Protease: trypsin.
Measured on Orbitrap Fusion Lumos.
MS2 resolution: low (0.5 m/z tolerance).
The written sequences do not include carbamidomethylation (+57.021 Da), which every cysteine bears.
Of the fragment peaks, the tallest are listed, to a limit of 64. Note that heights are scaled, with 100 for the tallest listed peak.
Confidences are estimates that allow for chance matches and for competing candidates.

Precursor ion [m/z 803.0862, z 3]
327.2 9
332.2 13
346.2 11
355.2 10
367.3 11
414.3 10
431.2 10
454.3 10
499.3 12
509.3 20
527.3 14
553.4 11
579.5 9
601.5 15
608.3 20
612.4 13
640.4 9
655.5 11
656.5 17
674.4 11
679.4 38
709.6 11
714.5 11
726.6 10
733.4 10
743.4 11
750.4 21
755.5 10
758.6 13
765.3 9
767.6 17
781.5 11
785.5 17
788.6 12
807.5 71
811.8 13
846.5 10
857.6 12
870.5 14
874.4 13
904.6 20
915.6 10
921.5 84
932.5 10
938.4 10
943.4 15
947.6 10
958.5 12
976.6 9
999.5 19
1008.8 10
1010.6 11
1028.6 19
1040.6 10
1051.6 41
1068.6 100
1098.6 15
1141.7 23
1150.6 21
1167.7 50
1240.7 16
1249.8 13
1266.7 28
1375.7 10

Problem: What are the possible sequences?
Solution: LSYYLFSPGIVVFNGAANAFTR 0.99

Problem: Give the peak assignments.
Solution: 1068.6 = y10; 921.5 = y9; 807.5 = y8; 1167.7 = y11; 1051.6 = y10-NH3; 679.4 = y6; 1266.7 = y12; 1141.7 = b10; 1150.6 = y11-NH3; 750.4 = y7; 608.3 = y5; 509.3 = b4-H2O; 1028.6 = b9; 767.6 = y15^2+; 1240.7 = b11; 527.3 = b4; 874.4 = b7; 499.3 = a4; 1010.6 = b9-H2O; 346.2 = b3-H2O; 846.5 = a7; 733.4 = y7-NH3; 640.4 = b5

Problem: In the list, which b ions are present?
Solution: b4, b5, b7, b9, b10 and b11.

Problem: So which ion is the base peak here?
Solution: The peak at m/z 1068.6 is assigned to y10, which represents the last 10 residues (FNGAANAFTR), charge 1+.

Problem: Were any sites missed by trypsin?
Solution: Zero missed sites.

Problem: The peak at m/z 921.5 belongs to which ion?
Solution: The ion y9 accounts for m/z 921.5: the last 9 residues (NGAANAFTR), charge 1+.